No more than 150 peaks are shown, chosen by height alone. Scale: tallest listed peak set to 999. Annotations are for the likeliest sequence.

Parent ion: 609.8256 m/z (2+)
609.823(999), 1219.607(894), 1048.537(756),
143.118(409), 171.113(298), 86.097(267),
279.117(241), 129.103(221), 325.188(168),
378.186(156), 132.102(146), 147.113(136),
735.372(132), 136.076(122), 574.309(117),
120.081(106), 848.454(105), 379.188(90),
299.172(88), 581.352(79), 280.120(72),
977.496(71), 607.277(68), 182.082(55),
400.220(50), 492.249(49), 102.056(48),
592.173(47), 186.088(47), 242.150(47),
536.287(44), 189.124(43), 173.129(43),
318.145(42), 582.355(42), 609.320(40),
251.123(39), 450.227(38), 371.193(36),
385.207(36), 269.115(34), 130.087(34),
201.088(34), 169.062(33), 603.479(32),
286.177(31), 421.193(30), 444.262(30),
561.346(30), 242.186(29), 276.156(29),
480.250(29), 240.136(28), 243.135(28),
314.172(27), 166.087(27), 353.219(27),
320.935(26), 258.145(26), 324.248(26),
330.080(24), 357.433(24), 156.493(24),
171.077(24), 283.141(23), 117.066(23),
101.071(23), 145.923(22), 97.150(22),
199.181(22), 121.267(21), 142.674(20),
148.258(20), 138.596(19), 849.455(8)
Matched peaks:
147.113	y1 +K
276.156	y2 +E
492.249	y4 +CI
607.277	y5 +D
735.372	y6 +K
848.454	y7 +L
977.496	y8 +E
1048.537	y9 +A
574.309	y10++ +V
171.113	b2 +AV
242.150	b3 +A
371.193	b4 +E
129.103	y1-H2O
130.087	y1-NH3
258.145	y2-H2O
480.250	y8-H2O++
143.118	a2
609.823	prec++
201.088	internal-AE
242.186	internal-LK
243.135	internal-EL
314.172	internal-AEL
86.097	immonium L/I
102.056	immonium E
849.455	y7 isotope
Best match: AVAELKDCIEK
Reliability: high
Modifications: none | Formula: C52H91N13O18S | Precursor mass error: +3.3 ppm | Bond coverage: 9 of 10 | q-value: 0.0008 | Protein: RWD domain-containing protein 2B (RWDD2B, P57060) | Protein positions: 63-73 | Protein's organism: Homo sapiens | Precursor neutral mass: 1217.637 Da | Stretches of unproven order: C8-I9

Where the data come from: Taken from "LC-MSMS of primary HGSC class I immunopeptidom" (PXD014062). Material from Homo sapiens was analysed. Recorded for this sample: material: ovarian tumor tissue; clinical group: high-grade serous ovarian carcinoma; extract: MHC class I immunoprecipitated peptides (W6/32). These are peptides measured without any protease digest. The spectra were recorded on Q Exactive HF.